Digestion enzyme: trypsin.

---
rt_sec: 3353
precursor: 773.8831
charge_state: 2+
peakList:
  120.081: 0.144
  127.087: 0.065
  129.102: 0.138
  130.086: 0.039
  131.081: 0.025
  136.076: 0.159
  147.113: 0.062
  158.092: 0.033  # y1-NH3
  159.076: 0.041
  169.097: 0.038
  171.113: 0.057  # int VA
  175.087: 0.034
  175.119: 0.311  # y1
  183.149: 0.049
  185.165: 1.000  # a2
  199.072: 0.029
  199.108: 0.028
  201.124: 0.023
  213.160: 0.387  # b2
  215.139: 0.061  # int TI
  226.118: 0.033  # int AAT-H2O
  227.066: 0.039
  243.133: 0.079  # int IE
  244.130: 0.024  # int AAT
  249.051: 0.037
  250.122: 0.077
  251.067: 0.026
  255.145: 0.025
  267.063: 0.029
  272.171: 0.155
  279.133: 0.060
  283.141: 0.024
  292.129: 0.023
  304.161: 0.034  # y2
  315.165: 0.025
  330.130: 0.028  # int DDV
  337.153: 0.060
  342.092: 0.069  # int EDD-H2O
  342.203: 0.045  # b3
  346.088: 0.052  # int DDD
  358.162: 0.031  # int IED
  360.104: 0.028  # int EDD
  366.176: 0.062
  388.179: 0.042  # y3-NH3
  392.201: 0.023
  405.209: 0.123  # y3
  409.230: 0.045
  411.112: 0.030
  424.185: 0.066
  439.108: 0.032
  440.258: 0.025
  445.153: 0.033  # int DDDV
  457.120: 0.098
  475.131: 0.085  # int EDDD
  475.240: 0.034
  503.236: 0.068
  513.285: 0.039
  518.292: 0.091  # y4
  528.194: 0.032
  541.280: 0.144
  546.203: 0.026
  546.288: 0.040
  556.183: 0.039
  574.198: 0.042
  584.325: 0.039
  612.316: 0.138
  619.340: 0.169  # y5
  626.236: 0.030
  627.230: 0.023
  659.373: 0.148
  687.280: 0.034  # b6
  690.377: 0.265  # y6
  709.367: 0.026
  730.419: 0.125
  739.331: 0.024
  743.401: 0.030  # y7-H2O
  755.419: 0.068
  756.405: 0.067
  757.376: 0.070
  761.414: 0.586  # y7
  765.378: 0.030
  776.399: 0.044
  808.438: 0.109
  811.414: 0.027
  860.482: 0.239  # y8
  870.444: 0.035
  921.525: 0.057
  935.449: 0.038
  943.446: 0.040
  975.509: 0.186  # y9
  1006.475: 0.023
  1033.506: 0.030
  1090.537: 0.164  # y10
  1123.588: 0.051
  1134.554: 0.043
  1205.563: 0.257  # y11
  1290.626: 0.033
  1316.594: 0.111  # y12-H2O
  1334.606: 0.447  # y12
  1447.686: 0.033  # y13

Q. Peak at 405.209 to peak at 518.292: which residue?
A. The peaks are 113.083 apart, matching leucine or isoleucine (L/I) with residue mass 113.084.

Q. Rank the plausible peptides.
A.
1. VIEDDDVAATITER [firm]

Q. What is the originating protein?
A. AGC/PKC/ALPHA protein kinase (PTSG_06585, F2UG86, Salpingoeca rosetta), residues 338 to 351.

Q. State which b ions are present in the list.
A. b2, b3 and b6.

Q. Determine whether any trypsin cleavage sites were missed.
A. The peptide contains none.

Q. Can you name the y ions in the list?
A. y1, y2, y3, y4, y5, y6, y7, y8, y9, y10, y11, y12 and y13.